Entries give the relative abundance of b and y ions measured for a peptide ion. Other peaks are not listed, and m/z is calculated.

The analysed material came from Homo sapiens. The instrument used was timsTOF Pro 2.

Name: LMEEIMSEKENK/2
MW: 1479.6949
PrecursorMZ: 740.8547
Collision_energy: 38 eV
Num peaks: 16
245.13 59 b2
261.16 43 y2
374.17 51 b3
503.22 32 b4
518.29 37 y4
616.30 58 b5
647.34 55 y5
734.37 100 y6
747.34 27 b6
834.37 45 b7
865.41 66 y7
978.49 63 y8
1107.54 38 y9
1220.55 24 b10
1236.58 62 y10
1367.62 26 y11

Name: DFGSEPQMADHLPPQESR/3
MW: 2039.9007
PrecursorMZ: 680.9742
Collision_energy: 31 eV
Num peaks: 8
263.10 100 b2
391.19 89 y3
575.29 99 y10^2
713.36 89 y6
753.36 97 y13^2
826.44 61 y7
889.91 89 y16^2
890.39 76 b16^2

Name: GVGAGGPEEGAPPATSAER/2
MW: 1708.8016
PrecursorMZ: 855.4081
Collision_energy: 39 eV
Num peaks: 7
304.16 78 y2
754.34 55 b9
811.36 57 b10
828.42 66 y8
882.40 51 b11
956.48 100 y10
1085.52 32 y11

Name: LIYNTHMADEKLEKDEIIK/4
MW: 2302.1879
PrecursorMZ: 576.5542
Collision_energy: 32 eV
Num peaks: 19
260.20 69 y2
373.23 100 y6^2
373.28 91 y3
494.29 21 y8^2
502.32 53 y4
530.25 41 b9^2
558.34 80 y9^2
617.35 57 y5
622.86 70 y10^2
715.89 57 y12^2
742.39 36 b6
745.45 32 y6
781.41 74 y13^2
849.94 66 y14^2
874.49 47 y7
900.46 35 y15^2
957.49 68 y16^2
965.96 72 b16^2
987.57 86 y8

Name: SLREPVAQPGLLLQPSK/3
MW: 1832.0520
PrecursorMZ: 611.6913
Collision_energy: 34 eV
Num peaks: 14
331.20 46 y3
341.70 62 b6^2
441.25 100 b8^2
459.26 32 y4
476.79 42 y9^2
486.27 37 b4
583.32 34 b5
682.39 35 b6
685.42 38 y6
753.43 40 b7
798.51 38 y7
855.53 50 y8
881.48 44 b8
952.58 71 y9

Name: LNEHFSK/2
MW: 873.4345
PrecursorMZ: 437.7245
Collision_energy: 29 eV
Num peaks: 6
381.21 51 y3
494.24 48 b4
518.27 45 y4
641.30 52 b5
647.31 17 y5
761.36 100 y6

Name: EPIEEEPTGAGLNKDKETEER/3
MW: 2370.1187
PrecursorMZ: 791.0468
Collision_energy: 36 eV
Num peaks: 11
433.20 64 y3
659.83 79 y11^2
663.29 100 y5
791.39 70 y6
822.91 99 y15^2
887.43 70 y16^2
906.42 49 y7
951.96 64 y17^2
1016.48 82 y18^2
1073.02 31 y19^2
1148.55 66 y9

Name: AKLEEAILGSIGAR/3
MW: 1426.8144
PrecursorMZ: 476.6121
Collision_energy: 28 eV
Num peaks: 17
246.16 13 y2
303.18 26 y3
313.22 32 b3
378.22 38 b7^2
416.26 28 y4
442.27 37 b4
503.29 25 y5
560.32 100 y6
563.33 16 b11^2
571.31 20 b5
642.35 72 b6
673.40 23 y7
755.43 35 b7
786.48 23 y8
857.52 34 y9
868.51 17 b8
925.54 24 b9